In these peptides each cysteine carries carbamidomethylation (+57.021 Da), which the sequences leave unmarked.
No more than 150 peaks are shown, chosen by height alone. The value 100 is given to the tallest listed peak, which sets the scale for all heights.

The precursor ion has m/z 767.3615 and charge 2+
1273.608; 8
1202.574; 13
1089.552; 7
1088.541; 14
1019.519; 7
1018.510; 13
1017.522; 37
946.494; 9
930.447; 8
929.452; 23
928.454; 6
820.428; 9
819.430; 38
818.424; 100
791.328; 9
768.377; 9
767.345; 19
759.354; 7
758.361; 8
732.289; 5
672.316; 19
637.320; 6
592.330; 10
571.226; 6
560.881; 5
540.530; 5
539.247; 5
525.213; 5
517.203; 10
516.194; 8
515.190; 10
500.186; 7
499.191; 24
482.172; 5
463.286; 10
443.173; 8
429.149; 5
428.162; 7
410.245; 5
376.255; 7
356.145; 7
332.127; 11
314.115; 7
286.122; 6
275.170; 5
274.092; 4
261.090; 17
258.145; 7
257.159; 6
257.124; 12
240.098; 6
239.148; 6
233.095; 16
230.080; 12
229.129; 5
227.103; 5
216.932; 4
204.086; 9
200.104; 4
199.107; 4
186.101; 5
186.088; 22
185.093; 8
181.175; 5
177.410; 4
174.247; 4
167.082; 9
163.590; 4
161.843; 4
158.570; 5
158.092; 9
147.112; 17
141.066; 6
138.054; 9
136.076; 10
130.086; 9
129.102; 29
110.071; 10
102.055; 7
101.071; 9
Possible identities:
#1 EMANAAQPEESTKK, 99%
PTMs: none | Backbone bonds with an ion: 8 of 13 | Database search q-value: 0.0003 | Organism: Homo sapiens | Neutral mass: 1532.708 Da | Residues the ladder does not order: E1-M2, N4-A5, A6-Q7, P8-E9, T12-K13
Marked peaks: 101.071 = Imm-Q, 102.055 = a1, 129.102 = y1-H2O, 130.086 = y1-NH3, 147.112 = y1, 158.092 = int. AN-CO, 186.088 = int. AN, 199.107 = int. PE-CO, 200.104 = int. AQ, 227.103 = int. PE, 233.095 = a2, 257.124 = int. ANA, 261.090 = b2, 314.115 = b3-H2O, 332.127 = b3, 356.145 = int. PEE, 376.255 = y3, 428.162 = b4-H2O, 443.173 = int. PEES, 463.286 = y4, 499.191 = b5-H2O, 517.203 = b5, 592.330 = y5, 637.320 = y12²⁺, 672.316 = int. PEESTK, 758.361 = precursor-H2O²⁺, 818.424 = y7, 819.430 = y7 M+1, 820.428 = y7 M+2, 929.452 = y8-NH3, 930.447 = y8-NH3 M+1, 1017.522 = y9

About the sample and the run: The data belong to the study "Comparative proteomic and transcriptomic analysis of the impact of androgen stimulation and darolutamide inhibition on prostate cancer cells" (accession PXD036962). Sample source (organism): Homo sapiens. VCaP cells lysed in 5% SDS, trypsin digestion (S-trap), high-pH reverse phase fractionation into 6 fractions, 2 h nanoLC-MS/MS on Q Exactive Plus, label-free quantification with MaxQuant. Sample conditions: strain: VCaP; material: prostate cancer cell line. The proteins underwent trypsin digestion. Acquisition details: instrument Q Exactive Plus, fragmentation HCD.